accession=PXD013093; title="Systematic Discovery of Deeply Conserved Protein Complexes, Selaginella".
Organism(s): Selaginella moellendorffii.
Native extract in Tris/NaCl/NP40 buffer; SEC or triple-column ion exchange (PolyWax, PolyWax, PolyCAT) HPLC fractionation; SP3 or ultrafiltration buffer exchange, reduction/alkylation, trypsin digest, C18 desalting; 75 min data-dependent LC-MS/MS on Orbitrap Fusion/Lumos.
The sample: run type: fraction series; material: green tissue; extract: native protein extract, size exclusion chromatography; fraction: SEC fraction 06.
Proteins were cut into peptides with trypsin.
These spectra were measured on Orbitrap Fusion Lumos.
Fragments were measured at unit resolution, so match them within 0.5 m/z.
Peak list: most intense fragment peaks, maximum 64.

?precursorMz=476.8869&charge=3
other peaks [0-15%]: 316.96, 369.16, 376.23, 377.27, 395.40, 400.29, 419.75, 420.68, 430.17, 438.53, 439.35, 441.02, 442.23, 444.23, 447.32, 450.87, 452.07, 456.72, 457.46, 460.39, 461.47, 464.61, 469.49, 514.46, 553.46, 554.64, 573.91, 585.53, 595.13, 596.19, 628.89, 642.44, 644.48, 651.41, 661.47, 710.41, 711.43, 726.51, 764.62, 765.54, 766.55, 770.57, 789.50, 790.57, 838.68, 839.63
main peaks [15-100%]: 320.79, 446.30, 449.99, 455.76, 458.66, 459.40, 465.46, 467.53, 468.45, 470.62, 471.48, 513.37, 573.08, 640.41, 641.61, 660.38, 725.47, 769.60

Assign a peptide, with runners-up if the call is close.
M[+15.9949]HDIFESDYKK
Chance of being right: 99%
Close rivals: none close

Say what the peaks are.
320.79 -> y_5++; 395.40 -> b_6++; 400.29 -> b_3; 449.99 -> y_7-H2O++; 458.66 -> y_7++; 513.37 -> b_4; 514.46 -> b_4 iso1; 553.46 -> y_4; 573.08 -> y_9++; 640.41 -> y_5; 660.38 -> b_5; 661.47 -> b_5 iso1; 769.60 -> y_6; 770.57 -> y_6 iso1; 789.50 -> b_6; 790.57 -> b_6 iso1

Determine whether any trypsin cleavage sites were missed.
Yes, 1: after K10.

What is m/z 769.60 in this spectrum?
The ion observed at m/z 769.60 is y_6. It represents the last 6 residues (ESDYKK), charge 1+.

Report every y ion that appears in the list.
y4, y5, y6, y7 and y9.